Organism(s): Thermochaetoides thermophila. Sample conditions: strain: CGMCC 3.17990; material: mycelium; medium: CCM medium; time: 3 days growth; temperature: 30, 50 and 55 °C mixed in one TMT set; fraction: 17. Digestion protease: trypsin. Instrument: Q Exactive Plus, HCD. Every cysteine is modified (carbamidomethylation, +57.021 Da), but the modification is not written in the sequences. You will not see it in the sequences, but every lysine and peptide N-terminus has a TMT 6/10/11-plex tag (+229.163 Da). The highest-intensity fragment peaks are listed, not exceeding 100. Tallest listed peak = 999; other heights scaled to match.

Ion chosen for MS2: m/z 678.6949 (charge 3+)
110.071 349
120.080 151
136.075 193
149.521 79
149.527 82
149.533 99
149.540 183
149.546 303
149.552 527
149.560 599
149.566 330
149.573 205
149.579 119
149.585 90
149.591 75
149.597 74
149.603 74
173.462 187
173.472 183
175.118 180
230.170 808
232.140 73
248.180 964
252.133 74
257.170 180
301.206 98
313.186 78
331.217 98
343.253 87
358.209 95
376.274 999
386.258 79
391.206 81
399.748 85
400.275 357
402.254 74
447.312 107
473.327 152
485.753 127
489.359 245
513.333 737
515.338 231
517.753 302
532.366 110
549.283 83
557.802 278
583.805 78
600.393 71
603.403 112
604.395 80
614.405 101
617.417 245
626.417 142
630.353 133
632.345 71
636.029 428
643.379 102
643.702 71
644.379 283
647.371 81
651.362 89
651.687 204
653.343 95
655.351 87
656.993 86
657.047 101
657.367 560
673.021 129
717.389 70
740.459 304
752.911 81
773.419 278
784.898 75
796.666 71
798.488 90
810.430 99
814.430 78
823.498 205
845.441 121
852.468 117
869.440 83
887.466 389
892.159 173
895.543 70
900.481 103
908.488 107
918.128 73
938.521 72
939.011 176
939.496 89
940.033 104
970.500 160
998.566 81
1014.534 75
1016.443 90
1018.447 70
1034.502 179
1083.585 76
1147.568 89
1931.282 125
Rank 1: TALEENM(+15.99)LM(+15.99)NLHK 0.99
Calculated monoisotopic mass: 2033.0691 Da; Precursor mass error: -3.1 ppm; Cleavages seen: 11 of 12; Neutral mass: 2033.063 Da
Annotated peaks: 376.274 = y1, 230.170 = intact tag, 513.333 = y2, 887.466 = b6, 110.071 = immonium H, 740.459 = y4, 644.379 = b4, 773.419 = b5, 515.338 = b3, 823.498 = y5-CH4SO, 257.170 = y2++, 1034.502 = b7, 970.500 = b7-CH4SO, 626.417 = y3, 673.021 = p-NH3+++, 331.217 = b1, 1083.585 = b8-CH4SO, 402.254 = b2